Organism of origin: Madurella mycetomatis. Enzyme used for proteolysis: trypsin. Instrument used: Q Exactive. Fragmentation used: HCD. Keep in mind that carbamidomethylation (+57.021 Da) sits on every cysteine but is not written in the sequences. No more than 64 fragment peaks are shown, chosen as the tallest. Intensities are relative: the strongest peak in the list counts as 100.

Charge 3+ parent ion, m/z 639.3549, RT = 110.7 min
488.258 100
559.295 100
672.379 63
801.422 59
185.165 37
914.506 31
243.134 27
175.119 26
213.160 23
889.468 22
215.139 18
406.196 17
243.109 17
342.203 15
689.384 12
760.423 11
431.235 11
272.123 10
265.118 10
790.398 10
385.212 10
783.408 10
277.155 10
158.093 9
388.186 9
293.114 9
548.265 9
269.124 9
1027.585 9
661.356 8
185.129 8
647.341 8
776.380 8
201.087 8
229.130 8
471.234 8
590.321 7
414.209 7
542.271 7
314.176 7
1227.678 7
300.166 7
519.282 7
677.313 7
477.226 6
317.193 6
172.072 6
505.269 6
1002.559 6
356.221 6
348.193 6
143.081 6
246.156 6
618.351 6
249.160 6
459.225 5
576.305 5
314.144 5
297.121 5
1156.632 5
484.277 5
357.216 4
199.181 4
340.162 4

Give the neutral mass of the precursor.
1915.043 Da, i.e. (m/z − 1.00728) × 3.

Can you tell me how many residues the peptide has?
Peptide length = 18 residues.

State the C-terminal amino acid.
Arginine (R)

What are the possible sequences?
  VLEYLAAEILELAGNAAR - near certain, 99%

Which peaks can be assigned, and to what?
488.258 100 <y5>
559.295 100 <y6>
672.379 63 <y7>
801.422 59 <y8>
185.165 37 <a2>
914.506 31 <y9>
243.134 27 <internal LE>
175.119 26 <y1>
213.160 23 <b2>
889.468 22 <b8>
215.139 18 <internal LE-CO>
406.196 17 <internal LEY>
243.109 17 <internal AGN>
342.203 15 <b3>
689.384 12 <b6>
760.423 11 <b7>
431.235 11 <y4>
272.123 10 <internal AAE>
265.118 10 <internal EY-CO>
790.398 10 <?>
385.212 10 <?>
783.408 10 <y8-H2O>
277.155 10 <internal YL>
158.093 9 <y1-NH3>
388.186 9 <internal LEY-H2O>
293.114 9 <internal EY>
548.265 9 <?>
269.124 9 <?>
1027.585 9 <y10>
661.356 8 <?>
185.129 8 <internal LA>
647.341 8 <?>
776.380 8 <?>
201.087 8 <internal AE>
229.130 8 <y2-NH3>
471.234 8 <y5-NH3>
590.321 7 <?>
414.209 7 <y4-NH3>
542.271 7 <y6-NH3>
314.176 7 <?>
1227.678 7 <y12>
300.166 7 <y3-NH3>
519.282 7 <internal LEYL>
677.313 7 <?>
477.226 6 <?>
317.193 6 <y3>
172.072 6 <internal GN>
505.269 6 <b4>
1002.559 6 <b9>
356.221 6 <internal EIL>
348.193 6 <internal YLA>
143.081 6 <internal AA>
246.156 6 <y2>
618.351 6 <b5>
249.160 6 <internal YL-CO>
459.225 5 <?>
576.305 5 <?>
314.144 5 <internal AGNA>
297.121 5 <?>
1156.632 5 <y11>
484.277 5 <?>
357.216 4 <?>
199.181 4 <?>
340.162 4 <?>

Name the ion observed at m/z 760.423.
m/z 760.423 corresponds to b7, i.e. the first 7 residues (VLEYLAA), charge 1+.

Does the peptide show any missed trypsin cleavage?
No site was missed.